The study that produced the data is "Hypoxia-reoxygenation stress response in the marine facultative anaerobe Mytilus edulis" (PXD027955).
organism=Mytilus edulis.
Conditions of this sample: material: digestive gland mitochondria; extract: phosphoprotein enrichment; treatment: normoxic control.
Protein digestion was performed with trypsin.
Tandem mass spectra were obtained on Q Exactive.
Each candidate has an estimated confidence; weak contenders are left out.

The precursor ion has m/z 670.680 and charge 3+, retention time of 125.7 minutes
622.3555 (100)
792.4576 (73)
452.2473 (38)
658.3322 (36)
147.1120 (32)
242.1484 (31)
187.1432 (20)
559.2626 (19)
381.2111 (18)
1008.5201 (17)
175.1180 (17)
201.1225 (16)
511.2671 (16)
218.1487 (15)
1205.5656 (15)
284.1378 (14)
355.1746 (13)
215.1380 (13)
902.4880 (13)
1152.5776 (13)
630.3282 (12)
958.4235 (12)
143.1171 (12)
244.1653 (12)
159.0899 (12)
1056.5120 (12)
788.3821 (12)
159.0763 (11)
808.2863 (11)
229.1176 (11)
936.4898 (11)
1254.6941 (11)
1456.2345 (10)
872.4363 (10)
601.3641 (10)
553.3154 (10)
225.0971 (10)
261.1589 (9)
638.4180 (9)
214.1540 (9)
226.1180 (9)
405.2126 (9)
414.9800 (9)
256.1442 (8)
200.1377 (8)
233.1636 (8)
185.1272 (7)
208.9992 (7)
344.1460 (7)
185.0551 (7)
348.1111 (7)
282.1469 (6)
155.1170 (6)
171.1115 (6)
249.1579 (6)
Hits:
#1 FGPWAVVTGSSEGIGLAYAK, 0.99
Modified residues: none
Molecular formula: C94H140N22O27
Theoretical neutral mass: 2009.0258 Da
Backbone bonds with an ion: 9 of 19
From protein: Hydroxysteroid dehydrogenase-like protein 1,Very-long-chain 3-oxoacyl-CoA reductase,Very-long-chain 3-oxoacyl-CoA reductase-B,Inactive hydroxysteroid dehydrogenase-like protein 1 (MEDL_39692, A0A8S3T7W0)
Residues: 66-85
Measured neutral mass: 2009.018 Da
Order taken from the database: F1-A5, V7-T8, G9-E12, G13-I14, G15-L16
Annotation:
622.3555 (100) = y6+
792.4576 (73) = y8+
452.2473 (38) = y4+
658.3322 (36) = b6+
147.1120 (32) = y1+
242.1484 (31) = int. GLA
187.1432 (20) = ?
559.2626 (19) = b5+
381.2111 (18) = y3+
1008.5201 (17) = ?
175.1180 (17) = ?
201.1225 (16) = y2-NH3+
511.2671 (16) = ?
218.1487 (15) = y2+
1205.5656 (15) = ?
284.1378 (14) = b3-H2O+
355.1746 (13) = int. PWA
215.1380 (13) = ?
902.4880 (13) = ?
1152.5776 (13) = y12+
630.3282 (12) = ?
958.4235 (12) = ?
143.1171 (12) = int. AV-CO
244.1653 (12) = ?
159.0899 (12) = W immonium
1056.5120 (12) = ?
788.3821 (12) = ?
159.0763 (11) = int. TG
808.2863 (11) = ?
229.1176 (11) = ?
936.4898 (11) = ?
1254.6941 (11) = ?
1456.2345 (10) = ?
872.4363 (10) = ?
601.3641 (10) = ?
553.3154 (10) = ?
225.0971 (10) = ?
261.1589 (9) = ?
638.4180 (9) = ?
214.1540 (9) = ?
226.1180 (9) = ?
405.2126 (9) = int. GLAY
414.9800 (9) = ?
256.1442 (8) = ?
200.1377 (8) = y2-H2O+
233.1636 (8) = ?
185.1272 (7) = int. LA
208.9992 (7) = ?
344.1460 (7) = ?
185.0551 (7) = ?
348.1111 (7) = ?
282.1469 (6) = ?
155.1170 (6) = ?
171.1115 (6) = int. AV
249.1579 (6) = ?